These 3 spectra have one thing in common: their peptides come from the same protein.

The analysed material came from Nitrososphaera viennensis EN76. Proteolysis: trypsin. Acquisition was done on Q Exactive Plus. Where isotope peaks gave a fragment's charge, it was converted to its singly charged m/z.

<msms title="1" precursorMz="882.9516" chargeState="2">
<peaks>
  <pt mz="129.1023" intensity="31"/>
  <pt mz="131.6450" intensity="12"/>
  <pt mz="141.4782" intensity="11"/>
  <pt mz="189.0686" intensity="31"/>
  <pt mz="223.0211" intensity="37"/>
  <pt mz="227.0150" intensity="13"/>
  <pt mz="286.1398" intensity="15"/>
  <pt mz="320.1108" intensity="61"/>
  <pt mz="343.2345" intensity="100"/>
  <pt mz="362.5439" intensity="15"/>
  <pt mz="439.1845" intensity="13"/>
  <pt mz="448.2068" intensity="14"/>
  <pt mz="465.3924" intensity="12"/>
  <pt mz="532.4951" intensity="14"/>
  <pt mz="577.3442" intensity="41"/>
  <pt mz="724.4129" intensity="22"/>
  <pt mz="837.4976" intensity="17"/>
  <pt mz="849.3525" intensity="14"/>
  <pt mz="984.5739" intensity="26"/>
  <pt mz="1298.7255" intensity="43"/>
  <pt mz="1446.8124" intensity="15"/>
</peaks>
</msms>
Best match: MGMFGGSLFLFPHPVK
Chance of being right: 99%
Fragment ions: y3 +PVK 343.23, y5 +PH 577.34, y6 +F 724.41, y7 +L 837.50, y8 +F 984.57, y12 1298.73, b2 +MG 189.07, b3 +M 320.11, y1-H2O 129.10

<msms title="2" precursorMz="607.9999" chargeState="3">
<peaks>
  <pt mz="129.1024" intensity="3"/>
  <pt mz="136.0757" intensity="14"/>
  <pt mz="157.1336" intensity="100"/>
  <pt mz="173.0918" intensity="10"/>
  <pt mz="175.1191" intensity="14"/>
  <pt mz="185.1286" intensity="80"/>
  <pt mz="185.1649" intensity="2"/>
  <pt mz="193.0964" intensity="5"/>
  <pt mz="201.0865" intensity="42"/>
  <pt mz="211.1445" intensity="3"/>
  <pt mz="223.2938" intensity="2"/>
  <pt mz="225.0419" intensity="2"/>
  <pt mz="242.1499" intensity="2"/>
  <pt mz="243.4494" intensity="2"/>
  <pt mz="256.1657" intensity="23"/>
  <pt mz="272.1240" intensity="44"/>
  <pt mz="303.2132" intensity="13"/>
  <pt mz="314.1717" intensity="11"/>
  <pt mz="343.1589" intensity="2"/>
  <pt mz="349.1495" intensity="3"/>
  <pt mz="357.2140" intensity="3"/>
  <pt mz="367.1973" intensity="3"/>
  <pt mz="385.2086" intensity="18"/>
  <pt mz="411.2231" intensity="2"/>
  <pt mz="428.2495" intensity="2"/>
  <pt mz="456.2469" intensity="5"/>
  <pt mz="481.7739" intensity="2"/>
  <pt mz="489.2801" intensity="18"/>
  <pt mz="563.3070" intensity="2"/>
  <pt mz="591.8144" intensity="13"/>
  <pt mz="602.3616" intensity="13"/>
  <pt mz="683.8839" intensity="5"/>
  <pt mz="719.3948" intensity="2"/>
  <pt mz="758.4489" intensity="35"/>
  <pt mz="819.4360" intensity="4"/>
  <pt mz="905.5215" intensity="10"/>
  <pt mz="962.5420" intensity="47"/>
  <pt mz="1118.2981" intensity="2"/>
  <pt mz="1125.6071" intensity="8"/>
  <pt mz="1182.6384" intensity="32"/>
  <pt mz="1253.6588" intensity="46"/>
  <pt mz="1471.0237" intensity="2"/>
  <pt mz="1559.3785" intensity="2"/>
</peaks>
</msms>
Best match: ALAEALAGYGFGVLGEKR
Chance of being right: 99%
Fragment ions: y1 +R 175.12, y2 +K 303.21, y4 +GE 489.28, y5 +L 602.36, y7 +GV 758.45, y8 +F 905.52, y9 +G 962.54, y9^2 481.77, y10 +Y 1125.61, y10^2 563.31, y11 +G 1182.64, y11^2 591.81, y12 +A 1253.66, y13^2 +L 683.88, y14^2 +A 719.39, y16^2 +AE 819.44, b2 +AL 185.13, b3 +A 256.17, b4 +E 385.21, b5 +A 456.25, b4-H2O 367.20, a2 157.13, a4 357.21, a5 428.25, int AE-CO 173.09, int AE 201.09, int LAG 242.15, int AEA 272.12, int LAE 314.17, int AGYG 349.15, imm Y 136.08

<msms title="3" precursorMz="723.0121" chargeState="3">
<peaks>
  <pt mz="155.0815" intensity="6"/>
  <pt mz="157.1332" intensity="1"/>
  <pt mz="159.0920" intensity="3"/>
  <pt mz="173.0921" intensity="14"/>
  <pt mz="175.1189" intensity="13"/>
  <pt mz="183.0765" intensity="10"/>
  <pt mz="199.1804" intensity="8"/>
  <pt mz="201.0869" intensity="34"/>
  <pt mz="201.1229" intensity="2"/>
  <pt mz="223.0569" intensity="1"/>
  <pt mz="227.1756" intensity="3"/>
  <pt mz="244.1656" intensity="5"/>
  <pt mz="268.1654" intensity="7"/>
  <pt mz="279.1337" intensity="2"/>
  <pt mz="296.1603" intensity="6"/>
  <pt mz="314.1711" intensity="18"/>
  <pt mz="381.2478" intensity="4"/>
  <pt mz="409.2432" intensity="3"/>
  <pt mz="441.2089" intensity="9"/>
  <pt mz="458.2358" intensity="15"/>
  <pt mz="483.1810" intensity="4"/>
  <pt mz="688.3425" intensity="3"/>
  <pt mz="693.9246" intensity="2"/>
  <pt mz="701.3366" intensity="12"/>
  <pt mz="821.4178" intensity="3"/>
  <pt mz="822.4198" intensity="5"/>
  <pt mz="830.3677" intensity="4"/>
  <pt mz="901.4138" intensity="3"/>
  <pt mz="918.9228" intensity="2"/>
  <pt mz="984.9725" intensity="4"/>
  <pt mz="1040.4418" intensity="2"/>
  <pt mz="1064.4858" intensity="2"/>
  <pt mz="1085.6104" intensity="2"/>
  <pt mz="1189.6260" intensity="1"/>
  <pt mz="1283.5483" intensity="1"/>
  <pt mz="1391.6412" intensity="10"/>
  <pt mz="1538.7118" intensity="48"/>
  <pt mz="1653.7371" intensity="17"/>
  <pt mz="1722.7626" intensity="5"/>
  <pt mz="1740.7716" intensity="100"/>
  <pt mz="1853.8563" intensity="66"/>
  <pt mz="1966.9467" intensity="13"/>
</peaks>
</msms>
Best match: EAIISDFGNRYAEGWPGER
Chance of being right: 99%
Fragment ions: y1 +R 175.12, y4 +PGE 458.24, y6 +GW 701.34, y8 +AE 901.41, y9 +Y 1064.49, y12 +GNR 1391.64, y13 +F 1538.71, y14 +D 1653.74, y15 +S 1740.77, y16 +I 1853.86, y17 +I 1966.95, b2 +EA 201.09, b3 +I 314.17, y4-NH3 441.21, y15-H2O 1722.76, y16-NH3^2 918.92, b2-H2O 183.08, b3-H2O 296.16, b4-H2O 409.24, a2 173.09, int PG 155.08, int II-CO 199.18, int IS 201.12, int II 227.18, imm W 159.09

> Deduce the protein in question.
Serine hydroxymethyltransferase (glyA, A0A060HMT8).

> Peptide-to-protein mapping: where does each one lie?
EAIISDFGNRYAEGWPGER (59-77), MGMFGGSLFLFPHPVK (193-208), ALAEALAGYGFGVLGEKR (318-335).

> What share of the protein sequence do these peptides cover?
53 out of 462 residues (11%).